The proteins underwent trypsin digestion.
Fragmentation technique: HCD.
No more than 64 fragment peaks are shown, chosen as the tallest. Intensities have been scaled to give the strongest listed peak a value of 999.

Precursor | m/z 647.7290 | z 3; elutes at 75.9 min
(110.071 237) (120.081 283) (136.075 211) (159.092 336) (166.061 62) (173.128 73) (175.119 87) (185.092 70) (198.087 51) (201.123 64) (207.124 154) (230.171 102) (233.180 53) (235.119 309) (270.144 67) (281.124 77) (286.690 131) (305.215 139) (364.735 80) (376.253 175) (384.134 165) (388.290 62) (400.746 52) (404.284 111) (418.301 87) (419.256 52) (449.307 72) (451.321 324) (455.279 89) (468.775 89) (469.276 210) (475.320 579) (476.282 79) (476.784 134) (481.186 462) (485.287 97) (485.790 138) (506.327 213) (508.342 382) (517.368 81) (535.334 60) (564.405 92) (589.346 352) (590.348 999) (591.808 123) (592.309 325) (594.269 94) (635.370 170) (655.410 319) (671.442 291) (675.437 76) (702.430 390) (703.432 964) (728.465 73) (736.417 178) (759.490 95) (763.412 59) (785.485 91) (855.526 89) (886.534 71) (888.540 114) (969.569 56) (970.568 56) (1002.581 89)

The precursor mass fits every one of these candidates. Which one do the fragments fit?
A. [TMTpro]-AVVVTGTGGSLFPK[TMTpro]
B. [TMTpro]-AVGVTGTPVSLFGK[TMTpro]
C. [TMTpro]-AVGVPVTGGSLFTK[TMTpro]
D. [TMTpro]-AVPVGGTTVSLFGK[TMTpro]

Answer: D, [TMTpro]-AVPVGGTTVSLFGK[TMTpro]. Matched b and y ion counts: 4 for A, 6 for B, 4 for C and 10 for D.

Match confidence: 99%
Assignments: 120.081 -> immonium F; 305.215 -> tag ion; 376.253 -> b1; 451.321 -> y1; 475.320 -> b2; 508.342 -> y2; 655.410 -> y3; 671.442 -> b4; 728.465 -> b5; 785.485 -> b6; 855.526 -> y5; 886.534 -> b7; 969.569 -> b8-H2O; 970.568 -> b8-H2O isotope